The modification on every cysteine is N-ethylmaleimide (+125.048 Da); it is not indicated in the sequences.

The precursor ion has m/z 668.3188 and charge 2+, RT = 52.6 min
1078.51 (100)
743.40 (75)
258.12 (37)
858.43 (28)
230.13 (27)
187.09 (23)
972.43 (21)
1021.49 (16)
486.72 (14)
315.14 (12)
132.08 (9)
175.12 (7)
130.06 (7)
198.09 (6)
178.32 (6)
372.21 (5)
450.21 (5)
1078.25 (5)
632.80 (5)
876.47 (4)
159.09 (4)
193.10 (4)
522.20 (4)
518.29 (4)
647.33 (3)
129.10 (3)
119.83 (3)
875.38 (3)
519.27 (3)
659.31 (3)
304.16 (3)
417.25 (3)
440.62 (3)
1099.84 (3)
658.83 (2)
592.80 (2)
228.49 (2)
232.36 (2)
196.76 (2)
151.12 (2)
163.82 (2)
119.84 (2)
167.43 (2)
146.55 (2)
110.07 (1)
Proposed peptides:
- AWGYDPQTLER (firm, 99%)
Precursor mass error: -1.8 ppm
Share of listed intensity explained: 69%
Backbone bonds with an ion: 9 of 10
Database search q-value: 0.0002
Stretches of unproven order: P6-Q7
Explained peaks:
159.09  imm. W
175.12  y1+
230.13  a2+
258.12  b2+
304.16  y2+
315.14  b3+
372.21  y6++
417.25  y3+
518.29  y4+
522.20  int WGYD
632.80  y10++
743.40  y6+
858.43  y7+
1021.49  y8+
1078.51  y9+

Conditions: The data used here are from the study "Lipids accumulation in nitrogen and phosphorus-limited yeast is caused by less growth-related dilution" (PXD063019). The study's record names Yarrowia lipolytica and Rhodotorula toruloides. Conditions of this sample: strain: IFO0880; material: cells; method: label-free data-dependent acquisition, Orbitrap Fusion Lumos. enzyme=trypsin. Fragmentation technique: HCD.